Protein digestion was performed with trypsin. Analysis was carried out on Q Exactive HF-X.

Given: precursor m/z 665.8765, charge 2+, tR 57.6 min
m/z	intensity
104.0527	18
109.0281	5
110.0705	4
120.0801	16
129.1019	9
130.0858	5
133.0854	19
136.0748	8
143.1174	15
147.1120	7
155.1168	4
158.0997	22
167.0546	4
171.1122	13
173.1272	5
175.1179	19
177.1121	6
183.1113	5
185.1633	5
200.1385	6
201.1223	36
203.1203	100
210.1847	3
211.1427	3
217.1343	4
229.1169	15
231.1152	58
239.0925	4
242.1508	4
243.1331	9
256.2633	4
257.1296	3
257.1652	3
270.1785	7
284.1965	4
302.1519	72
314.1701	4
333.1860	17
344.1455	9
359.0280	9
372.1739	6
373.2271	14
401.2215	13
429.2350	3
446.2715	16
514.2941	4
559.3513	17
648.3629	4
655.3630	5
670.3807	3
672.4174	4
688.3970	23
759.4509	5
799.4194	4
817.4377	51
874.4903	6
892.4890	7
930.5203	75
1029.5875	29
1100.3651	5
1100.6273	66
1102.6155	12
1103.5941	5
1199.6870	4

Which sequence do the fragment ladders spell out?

The precursor at m/z 665.8765 with charge 2+ has a neutral mass of 1329.738 Da.

The y series goes from the C-terminus, and its starting value is water plus a proton (19.018):
y1 175.1179: +156.1001 = R
y3 333.1860: +158.0681 = tentatively A + S, or G + T, order unknown
y4 446.2715: +113.0855 = L/I
y5 559.3513: +113.0798 = L/I
y6 688.3970: +129.0457 = E
y7 817.4377: +129.0407 = E
y8 930.5203: +113.0826 = L/I
y9 1029.5875: +99.0672 = V
y10 1100.6273: +71.0398 = A
y11 1199.6870: +99.0597 = V
The gap from the last y ion to the whole peptide (MH+) is 131.06, which corresponds to M

Start at 1.007 (a proton) and follow the b series from the N-terminus:
b2 231.1152: +230.1079 = tentatively E + T, or M + V, order unknown
b3 302.1519: +71.0367 = A
b4 401.2215: +99.0696 = V

The steps fix MVAVLEELL[158.0681 Da]R, where a mass stands for residues that they leave open. L is written for L/I.

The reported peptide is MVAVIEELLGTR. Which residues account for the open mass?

GT weighs 158.069, for the gap of 158.0681.
Whole peptide: calculated 1329.733 Da, measured 1329.738.

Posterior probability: 0.99
Identified fragments:
a2: 203.12
y8: 930.52
b3: 302.15
y10: 1100.63
b2: 231.12
y7: 817.44
y9: 1029.59
y6: 688.40
y1: 175.12
imm M: 104.05
y3: 333.19
y5: 559.35
y4: 446.27
internal-VA-28: 143.12
a4: 373.23
b4: 401.22
internal-VA: 171.11
internal-IE: 243.13
internal-VAV: 270.18
internal-IEE: 372.17
y7-18: 799.42
y11: 1199.69
internal-AVI: 284.20
y6-18: 670.38